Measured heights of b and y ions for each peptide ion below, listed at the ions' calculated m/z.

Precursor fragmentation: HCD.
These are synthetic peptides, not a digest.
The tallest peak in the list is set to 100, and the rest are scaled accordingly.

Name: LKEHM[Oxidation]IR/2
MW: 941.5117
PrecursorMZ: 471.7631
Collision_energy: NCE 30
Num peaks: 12
175.119 26 y1
242.186 19 b2
286.652 4 y4++
288.203 11 y2
328.165 4 b5++
371.229 18 b3
415.221 66 y6++
435.238 20 y3
508.288 20 b4
572.297 38 y4
701.340 100 y5
829.435 6 y6

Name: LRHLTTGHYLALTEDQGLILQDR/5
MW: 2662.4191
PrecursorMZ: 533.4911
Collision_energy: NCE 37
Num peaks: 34
175.119 32 y1
266.148 2 y4++
270.192 5 b2
290.146 7 y2
311.195 2 b5++
322.690 2 y5++
360.530 3 b9+++
398.224 5 b10+++
407.251 4 b3
418.204 35 y3
421.903 9 b11+++
458.759 48 b8++
493.281 4 b13+++
520.335 4 b4
531.289 94 y4
540.291 63 b9++
596.833 55 b10++
621.383 4 b5
632.352 100 b11++
636.331 4 b17+++
644.373 70 y5
688.893 23 b12++
722.431 2 b6
739.417 8 b13++
757.457 7 y6
779.452 10 b7
803.939 5 b14++
814.478 15 y7
861.452 6 b15++
916.511 9 b8
953.992 3 b17++
1079.574 3 b9
1192.659 3 b10
1263.696 2 b11

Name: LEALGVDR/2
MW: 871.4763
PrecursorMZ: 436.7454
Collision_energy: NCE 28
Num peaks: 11
175.119 9 y1
243.134 47 b2
280.164 2 y5++
290.146 2 y2
314.171 22 b3
389.214 3 y3
427.255 1 b4
446.236 40 y4
559.320 25 y5
630.357 100 y6
759.400 24 y7

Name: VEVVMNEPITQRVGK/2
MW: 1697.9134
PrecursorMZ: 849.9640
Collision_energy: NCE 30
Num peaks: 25
147.113 2 y1
204.134 5 y2
229.118 54 b2
303.203 1 y3
328.187 60 b3
427.255 23 b4
449.777 3 y8++
459.304 7 y4
558.296 8 b5
571.320 4 y10++
587.362 6 y5
636.840 18 y11++
672.339 3 b6
686.374 19 y12++
688.410 16 y6
735.909 23 y13++
800.430 5 y14++
801.381 9 b7
898.547 100 y8
1027.589 22 y9
1141.632 45 y10
1272.673 44 y11
1371.741 16 y12
1396.725 2 b12
1470.810 4 y13

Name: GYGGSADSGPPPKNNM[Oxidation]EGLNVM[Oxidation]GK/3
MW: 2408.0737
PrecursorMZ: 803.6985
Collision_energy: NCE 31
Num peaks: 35
147.113 6 y1
204.134 29 y2
221.092 58 b2
278.114 24 b3
335.135 15 b4
351.170 51 y3
422.167 13 b5
450.238 18 y4
493.204 6 b6
562.757 2 y10++
564.281 24 y5
608.231 7 b7
677.365 6 y6
683.826 4 y12++
695.263 6 b8
732.353 21 y13++
734.387 22 y7
752.285 9 b9
773.833 2 b16++
780.879 46 y14++
829.405 100 y15++
857.916 50 y16++
863.429 15 y8
901.432 48 y17++
958.946 30 y18++
994.464 19 y19++
1010.465 5 y9
1029.963 3 b21++
1037.980 8 y20++
1066.491 11 y21++
1095.002 40 y22++
1124.507 3 y10
1238.550 6 y11
1463.698 7 y13
1560.751 6 y14

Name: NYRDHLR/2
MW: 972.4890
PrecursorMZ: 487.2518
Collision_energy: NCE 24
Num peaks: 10
175.119 38 y1
288.203 5 y2
348.699 2 y5++
400.196 5 b6++
425.262 100 y3
434.215 6 b3
540.289 8 y4
549.242 92 b4
686.300 10 b5
799.385 32 b6

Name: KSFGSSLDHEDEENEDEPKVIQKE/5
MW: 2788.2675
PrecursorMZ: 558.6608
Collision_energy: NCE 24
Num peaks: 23
148.060 63 y1
276.155 11 y2
308.687 3 y5++
363.203 3 b3
404.214 7 y3
420.224 14 b4
421.261 38 y7++
443.561 7 y11+++
485.782 10 y8++
507.256 10 b5
517.298 5 y4
543.295 70 y9++
544.754 6 b10++
594.288 18 b6
602.267 29 b11++
607.817 46 y10++
616.366 3 y5
664.838 52 y11++
666.789 100 b12++
729.360 4 y12++
731.310 40 b13++
788.332 23 b14++
809.698 7 y21+++

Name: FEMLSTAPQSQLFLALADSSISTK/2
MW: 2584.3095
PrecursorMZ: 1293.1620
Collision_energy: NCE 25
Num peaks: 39
147.113 3 y1
248.160 5 y2
277.118 15 b2
335.193 28 y3
408.159 34 b3
448.277 5 y4
521.243 22 b4
535.309 7 y5
608.275 10 b5
622.341 17 y6
709.323 10 b6
737.368 24 y7
780.360 46 b7
808.405 45 y8
903.486 31 y17++
921.489 37 y9
939.004 11 y18++
989.528 3 y19++
992.526 37 y10
1005.471 3 b9
1033.044 7 y20++
1089.586 8 y21++
1092.503 3 b10
1105.610 23 y11
1155.106 3 y22++
1220.562 4 b11
1252.678 26 y12
1333.646 7 b12
1365.762 17 y13
1480.714 5 b13
1493.821 7 y14
1580.853 11 y15
1593.798 5 b14
1664.835 4 b15
1708.912 2 y16
1777.919 2 b16
1805.964 100 y17
1877.001 14 y18
1978.049 5 y19

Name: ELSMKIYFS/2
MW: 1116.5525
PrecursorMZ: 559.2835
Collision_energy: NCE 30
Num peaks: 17
106.050 45 y1
243.134 39 b2
253.118 100 y2
330.166 11 b3
394.704 1 y6++
416.182 7 y3
438.220 1 y7++
461.206 2 b4
529.266 3 y4
589.301 7 b5
657.361 34 y5
702.385 19 b6
788.401 15 y6
865.449 26 b7
875.433 48 y7
988.517 1 y8
1012.517 4 b8

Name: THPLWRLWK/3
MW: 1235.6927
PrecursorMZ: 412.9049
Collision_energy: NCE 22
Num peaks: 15
147.113 2 y1
239.114 30 b2
333.192 1 y2
394.732 1 y5++
396.219 1 b6++
446.276 1 y3
449.251 1 b4
451.274 1 y6++
452.761 1 b7++
499.800 100 y7++
545.801 2 b8++
568.330 2 y8++
602.377 1 y4
788.457 3 y5
901.541 1 y6

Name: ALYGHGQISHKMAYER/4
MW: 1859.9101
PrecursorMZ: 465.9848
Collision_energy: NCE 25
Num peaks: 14
175.119 1 y1
185.128 8 b2
399.202 3 y6++
465.571 9 b13+++
486.242 12 y12+++
505.249 12 y13+++
511.248 1 y8++
538.262 1 y4
559.604 100 y14+++
597.298 14 y15+++
660.330 8 y11++
669.302 5 y5
757.370 4 y13++
797.397 1 y6

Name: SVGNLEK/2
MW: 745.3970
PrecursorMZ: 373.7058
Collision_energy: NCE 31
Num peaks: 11
147.113 15 y1
187.108 16 b2
244.129 1 b3
276.155 19 y2
330.190 1 y6++
358.172 1 b4
389.239 12 y3
471.256 1 b5
503.282 5 y4
560.304 100 y5
659.372 5 y6